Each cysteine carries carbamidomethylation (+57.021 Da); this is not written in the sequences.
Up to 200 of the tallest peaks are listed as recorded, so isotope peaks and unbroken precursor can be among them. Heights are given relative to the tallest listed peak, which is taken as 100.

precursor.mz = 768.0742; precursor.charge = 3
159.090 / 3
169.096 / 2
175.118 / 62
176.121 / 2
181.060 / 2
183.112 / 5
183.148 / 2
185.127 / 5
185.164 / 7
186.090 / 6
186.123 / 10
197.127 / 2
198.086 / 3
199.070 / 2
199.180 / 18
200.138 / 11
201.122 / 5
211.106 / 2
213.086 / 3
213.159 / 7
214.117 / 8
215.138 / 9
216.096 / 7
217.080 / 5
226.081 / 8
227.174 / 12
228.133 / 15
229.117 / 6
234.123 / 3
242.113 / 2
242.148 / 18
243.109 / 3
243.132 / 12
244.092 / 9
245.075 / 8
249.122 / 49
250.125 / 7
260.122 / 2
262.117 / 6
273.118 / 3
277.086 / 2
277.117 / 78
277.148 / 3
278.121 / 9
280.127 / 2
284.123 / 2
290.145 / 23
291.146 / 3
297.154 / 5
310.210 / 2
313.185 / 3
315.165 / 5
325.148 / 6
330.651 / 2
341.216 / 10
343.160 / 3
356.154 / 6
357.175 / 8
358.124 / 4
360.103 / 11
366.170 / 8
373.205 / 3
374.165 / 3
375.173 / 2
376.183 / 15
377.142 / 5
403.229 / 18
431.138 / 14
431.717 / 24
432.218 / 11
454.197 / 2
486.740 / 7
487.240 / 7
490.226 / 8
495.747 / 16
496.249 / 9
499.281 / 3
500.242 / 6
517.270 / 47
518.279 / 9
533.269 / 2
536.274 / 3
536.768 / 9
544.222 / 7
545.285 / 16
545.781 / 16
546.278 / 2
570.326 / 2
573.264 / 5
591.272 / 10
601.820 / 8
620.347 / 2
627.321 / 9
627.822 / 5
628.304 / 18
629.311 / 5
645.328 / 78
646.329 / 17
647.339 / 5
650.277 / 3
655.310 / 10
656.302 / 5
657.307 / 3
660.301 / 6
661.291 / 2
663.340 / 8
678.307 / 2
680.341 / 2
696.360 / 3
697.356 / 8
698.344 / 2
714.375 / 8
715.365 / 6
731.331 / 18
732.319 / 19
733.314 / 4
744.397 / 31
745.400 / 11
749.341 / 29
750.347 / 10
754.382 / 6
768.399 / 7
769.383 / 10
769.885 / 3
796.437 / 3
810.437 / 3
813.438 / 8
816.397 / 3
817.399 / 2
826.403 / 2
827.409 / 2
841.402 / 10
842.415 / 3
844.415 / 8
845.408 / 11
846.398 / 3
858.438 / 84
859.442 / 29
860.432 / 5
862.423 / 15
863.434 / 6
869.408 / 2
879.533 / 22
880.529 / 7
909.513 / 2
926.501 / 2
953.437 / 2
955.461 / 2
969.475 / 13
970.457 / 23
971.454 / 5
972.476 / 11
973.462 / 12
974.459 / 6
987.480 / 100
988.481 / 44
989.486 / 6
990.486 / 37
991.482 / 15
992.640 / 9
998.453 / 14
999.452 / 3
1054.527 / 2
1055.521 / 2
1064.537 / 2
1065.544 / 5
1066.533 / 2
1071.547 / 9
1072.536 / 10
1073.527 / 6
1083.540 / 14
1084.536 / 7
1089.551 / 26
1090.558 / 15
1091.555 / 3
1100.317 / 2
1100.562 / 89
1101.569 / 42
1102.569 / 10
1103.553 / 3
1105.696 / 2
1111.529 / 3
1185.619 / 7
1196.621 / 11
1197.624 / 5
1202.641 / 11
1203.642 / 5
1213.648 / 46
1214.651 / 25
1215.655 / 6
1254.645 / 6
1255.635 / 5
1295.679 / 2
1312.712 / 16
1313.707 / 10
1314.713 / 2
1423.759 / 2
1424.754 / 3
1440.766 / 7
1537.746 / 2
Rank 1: FEVNTSAIQVLIENVQNLDR - very high, 99%
Formula: C100H164N28O34; Precursor error: +1.9 ppm; Bond coverage: 18 of 19; Observed mass: 2301.201 Da
Annotated peaks:
y1+	175.12
y1+ 13C	176.12
int(AI)	185.13
int(VL-CO)	185.16
int(VN-CO)	186.12
int(NT-H2O)	198.09
int(LI-CO)	199.18
int(QV-CO)	200.14
int(EV-CO)	201.12
int(EV-H2O)	211.11
int(VL)	213.16
int(VN)	214.12
int(IE-CO)	215.14
int(NT)	216.10
int(EN-H2O)	226.08
int(LI)	227.17
int(QV)	228.13
int(EV)	229.12
int(TSA-H2O)	242.11
int(IQ)	242.15
int(QN)	243.11
int(IE)	243.13
int(EN)	244.09
a2+	249.12
a2+ 13C	250.13
int(TSA)	260.12
y2-NH3+	273.12
b2+	277.12
b2+ 13C	278.12
y2+	290.15
y2+ 13C	291.15
int(VNT-H2O)	297.15
int(AIQ)	313.19
int(VNT)	315.17
int(EVN-H2O)	325.15
int(IQV)	341.22
int(EVN)	343.16
int(IEN)	357.18
int(TSAI)	373.21
int(NTSA)	374.17
b3+	376.18
y3+	403.23
b4+	490.23
y4-NH3+	500.24
y4+	517.27
y4+ 13C	518.28
b5-H2O+	573.26
b5+	591.27
y5-H2O+	627.32
y5-NH3+	628.30
y5-NH3+ 13C	629.31
y5+	645.33
y5+ 13C	646.33
b6-H2O+	660.30
b6+	678.31
b7-H2O+	731.33
b7-NH3+	732.32
y6+	744.40
y6+ 13C	745.40
b7+	749.34
b7+ 13C	750.35
y7-NH3+	841.40
b8-H2O+	844.42
b8-NH3+	845.41
y7+	858.44
y7+ 13C	859.44
b8+	862.42
y8-H2O+	969.48
y8-NH3+	970.46
y8-NH3+ 13C	971.45
b9-H2O+	972.48
b9-NH3+	973.46
b9-NH3+ 13C	974.46
y8+	987.48
y8+ 13C	988.48
y8+ 13C2	989.49
b9+	990.49
b9+ 13C	991.48
b10-H2O+	1071.55
b10-NH3+	1072.54
y9-NH3+	1083.54
y9-NH3+ 13C	1084.54
b10+	1089.55
b10+ 13C	1090.56
b10+ 13C2	1091.56
y9+	1100.56
y9+ 13C	1101.57
y9+ 13C2	1102.57
b11-NH3+	1185.62
y10-NH3+	1196.62
y10-NH3+ 13C	1197.62
b11+	1202.64
b11+ 13C	1203.64
y10+	1213.65
y10+ 13C	1214.65
y10+ 13C2	1215.66
y11-NH3+	1295.68
y11+	1312.71
y11+ 13C	1313.71
y11+ 13C2	1314.71
y12-NH3+	1423.76
y12-NH3+ 13C	1424.75
y12+	1440.77

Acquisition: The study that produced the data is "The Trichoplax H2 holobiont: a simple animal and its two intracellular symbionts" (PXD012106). Derived from Trichoplax sp. H2. Experimental condition: material: whole animals. The protease used was trypsin. Peptides were fragmented with HCD and the spectra were recorded on Q Exactive.